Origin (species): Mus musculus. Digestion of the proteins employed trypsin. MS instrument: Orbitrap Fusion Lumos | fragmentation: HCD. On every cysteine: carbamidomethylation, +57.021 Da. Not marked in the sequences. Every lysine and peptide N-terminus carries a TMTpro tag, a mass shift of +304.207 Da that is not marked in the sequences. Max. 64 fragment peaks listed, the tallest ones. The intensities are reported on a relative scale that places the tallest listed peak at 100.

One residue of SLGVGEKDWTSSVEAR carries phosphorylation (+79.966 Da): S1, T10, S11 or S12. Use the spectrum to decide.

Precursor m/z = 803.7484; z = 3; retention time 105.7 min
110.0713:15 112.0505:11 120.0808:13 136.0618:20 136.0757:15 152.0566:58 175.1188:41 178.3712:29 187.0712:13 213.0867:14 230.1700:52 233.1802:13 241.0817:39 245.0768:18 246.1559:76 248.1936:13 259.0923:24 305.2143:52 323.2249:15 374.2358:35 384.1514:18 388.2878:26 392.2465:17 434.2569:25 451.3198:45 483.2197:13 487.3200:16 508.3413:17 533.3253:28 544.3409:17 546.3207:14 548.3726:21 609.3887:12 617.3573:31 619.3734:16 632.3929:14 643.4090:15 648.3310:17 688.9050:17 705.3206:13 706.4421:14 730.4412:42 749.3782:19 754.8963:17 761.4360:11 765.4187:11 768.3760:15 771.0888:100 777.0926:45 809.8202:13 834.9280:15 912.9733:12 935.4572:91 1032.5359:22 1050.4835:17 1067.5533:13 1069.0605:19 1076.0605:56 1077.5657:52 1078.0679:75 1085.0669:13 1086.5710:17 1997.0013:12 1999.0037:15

The ions y7 at 749.3782, y8 at 935.4572 and y9 at 1050.4835 fit S1 and not T10. Fits S1, not S11: y6 at 648.3310, y7 at 749.3782 and y8 at 935.4572. The assignment to S1 agrees with y6 at 648.3310, y7 at 749.3782 and y8 at 935.4572, while the assignment to S12 does not. Site assignment: S1 (S[Phospho]LGVGEKDWTSSVEAR).

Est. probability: 99%
Identified fragments: 175.1188 [y1] | 246.1559 [y2] | 305.2143 [cleaved tag] | 487.3200 [b2-H3PO4] | 544.3409 [b3-H3PO4] | 619.3734 [internal-GEK] | 643.4090 [b4-H3PO4] | 648.3310 [y6] | 688.9050 [b8-H3PO4(2+)] | 749.3782 [y7] | 771.0888 [p-H3PO4(3+)] | 834.9280 [y12(2+)] | 912.9733 [y14(2+)] | 935.4572 [y8] | 1050.4835 [y9]